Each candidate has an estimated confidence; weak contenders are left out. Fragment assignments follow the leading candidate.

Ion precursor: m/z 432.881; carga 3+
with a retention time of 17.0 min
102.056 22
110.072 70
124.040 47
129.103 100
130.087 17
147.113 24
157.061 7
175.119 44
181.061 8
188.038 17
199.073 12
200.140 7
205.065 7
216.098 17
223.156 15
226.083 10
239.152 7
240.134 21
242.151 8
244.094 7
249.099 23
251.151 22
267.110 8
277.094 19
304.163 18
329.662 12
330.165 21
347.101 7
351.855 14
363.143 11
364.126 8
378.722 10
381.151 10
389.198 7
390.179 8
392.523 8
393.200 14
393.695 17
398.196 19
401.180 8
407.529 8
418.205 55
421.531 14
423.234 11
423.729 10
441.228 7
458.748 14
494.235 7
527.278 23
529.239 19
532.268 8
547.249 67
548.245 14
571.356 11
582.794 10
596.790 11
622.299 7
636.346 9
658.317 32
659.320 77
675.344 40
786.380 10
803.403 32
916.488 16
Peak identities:
175.119	y1
304.163	y2
418.205	y3
547.249	y4
675.344	y5
803.403	y6
916.488	y7
458.748	y7++
527.278	y8++
351.855	y8+++
244.094	b2
381.151	b3
494.235	b4
622.299	b5
401.180	y3-NH3
529.239	y4-H2O
658.317	y5-NH3
329.662	y5-NH3++
786.380	y6-NH3
393.200	y6-H2O++
393.695	y6-NH3++
582.794	y9-H2O++
226.083	b2-H2O
363.143	b3-H2O
364.126	b3-NH3
216.098	a2
223.156	internal HL-CO
242.151	internal LQ
249.099	internal EH-H2O
251.151	internal HL
267.110	internal EH
102.056	imm E
110.072	imm H
First choice: NEHLQKENER
Conf.: 99%
Other possibilities: none close
PTMs: none
Calculated monoisotopic mass: 1295.6218 Da
Bond coverage: 8 of 9
Source protein: DNA repair protein XRCC4 (XRCC4, Q13426)
Protein's organism: Homo sapiens
Measured neutral mass: 1295.621 Da
Residues whose order the peaks leave open: N1-E2

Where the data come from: The sample derives from Homo sapiens. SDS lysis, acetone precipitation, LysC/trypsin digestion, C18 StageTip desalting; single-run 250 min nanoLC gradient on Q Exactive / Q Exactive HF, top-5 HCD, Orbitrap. Sample details: material: cell line; strain: PEO1. Protease: trypsin. Peptide fragmentation: HCD.